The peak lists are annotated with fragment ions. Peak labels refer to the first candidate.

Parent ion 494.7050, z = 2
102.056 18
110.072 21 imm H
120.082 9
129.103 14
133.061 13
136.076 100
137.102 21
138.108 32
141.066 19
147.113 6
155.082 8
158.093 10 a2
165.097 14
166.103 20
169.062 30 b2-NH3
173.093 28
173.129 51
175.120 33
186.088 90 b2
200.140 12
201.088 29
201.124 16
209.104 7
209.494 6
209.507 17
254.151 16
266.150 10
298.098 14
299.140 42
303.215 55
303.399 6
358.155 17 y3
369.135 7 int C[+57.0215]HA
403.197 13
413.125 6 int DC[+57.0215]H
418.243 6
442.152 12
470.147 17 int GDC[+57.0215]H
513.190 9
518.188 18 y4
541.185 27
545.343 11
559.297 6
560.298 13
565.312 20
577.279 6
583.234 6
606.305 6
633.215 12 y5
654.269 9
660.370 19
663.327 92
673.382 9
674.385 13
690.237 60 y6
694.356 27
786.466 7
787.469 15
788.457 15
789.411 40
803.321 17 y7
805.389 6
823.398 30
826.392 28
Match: ANIGDC[+57.0215]HAM [99%]
Modifications: carbamidomethylation on C6; Formula: C38H61N13O14S2; Precursor mass error: +5.3 ppm; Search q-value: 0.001; Protein's organism: Drosophila melanogaster; Termini: one end was not made by the enzyme

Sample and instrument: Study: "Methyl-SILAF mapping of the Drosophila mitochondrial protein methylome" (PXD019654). Species of origin: Drosophila melanogaster. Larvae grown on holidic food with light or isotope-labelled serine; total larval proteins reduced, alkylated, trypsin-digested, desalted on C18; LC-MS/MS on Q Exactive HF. The protein sample was treated with trypsin for digestion. The method of fragmentation was HCD.